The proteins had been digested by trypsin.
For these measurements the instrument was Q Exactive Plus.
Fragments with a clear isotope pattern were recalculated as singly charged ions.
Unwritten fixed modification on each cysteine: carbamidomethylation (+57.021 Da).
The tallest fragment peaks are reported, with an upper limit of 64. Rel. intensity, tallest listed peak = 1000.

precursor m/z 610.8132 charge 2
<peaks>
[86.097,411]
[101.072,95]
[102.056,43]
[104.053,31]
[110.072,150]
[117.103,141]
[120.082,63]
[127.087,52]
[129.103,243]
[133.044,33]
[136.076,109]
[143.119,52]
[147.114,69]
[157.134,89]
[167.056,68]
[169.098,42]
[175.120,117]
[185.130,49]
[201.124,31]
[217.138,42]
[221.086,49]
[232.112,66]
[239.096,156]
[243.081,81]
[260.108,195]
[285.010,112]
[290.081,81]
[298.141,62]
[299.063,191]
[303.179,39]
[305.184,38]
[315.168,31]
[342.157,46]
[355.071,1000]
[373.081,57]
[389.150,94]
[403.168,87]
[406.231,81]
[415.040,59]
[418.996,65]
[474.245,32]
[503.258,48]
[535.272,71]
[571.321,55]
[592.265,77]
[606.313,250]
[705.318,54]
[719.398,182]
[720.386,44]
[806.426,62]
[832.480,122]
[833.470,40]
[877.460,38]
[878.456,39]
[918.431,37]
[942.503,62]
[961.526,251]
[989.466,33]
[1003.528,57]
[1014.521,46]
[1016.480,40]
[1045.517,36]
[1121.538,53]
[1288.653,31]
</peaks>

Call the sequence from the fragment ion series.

The neutral mass calculated from the precursor m/z 610.8132 and charge 2+ is 1219.612 Da.

y ladder, read from the C-terminal end, beginning with water plus a proton (19.018):
y1 147.114: +128.096 = K
y3 305.184: +158.070 = a gap that may be A + S, or G + T (this step gives no order)
y4 406.231: +101.047 = T
y5 535.272: +129.041 = E
y6 606.313: +71.041 = A
y7 719.398: +113.085 = L/I
y8 832.480: +113.082 = L/I
y9 961.526: +129.046 = E
Going from the last y ion to the whole peptide (MH+): 259.09 = a gap that may be C(+57.02) + V, or M + Q (this step gives no order)

b series, reading in from the N-terminus, initial value a proton (1.007):
b2 260.108: +259.101 = a gap that may be C(+57.02) + V, or M + Q (this step gives no order)
b3 389.150: +129.042 = E

Putting the steps together: {259.101}ELLAET{158.070}K. This is not a full sequence. Each L may be isoleucine.

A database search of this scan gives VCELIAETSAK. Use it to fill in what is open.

VC[Carbamidomethyl] accounts for the 259.101 gap (calc. 259.099).
SA accounts for the 158.070 gap (calc. 158.069).
The peptide's calculated mass is 1219.612 Da.

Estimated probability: 0.99
Assigned peaks: y1 +K (147.11), y3 +SA (305.18), y4 +T (406.23), y5 +E (535.27), y6 +A (606.31), y7 +I (719.40), y8 +L (832.48), y9 +E (961.53), b2 +VC (260.11), b3 +E (389.15), y1-H2O (129.10), y2-NH3 (201.12), a2 (232.11), internal CEL (403.17), imm L/I (86.10), imm E (102.06), imm C(cam) (133.04)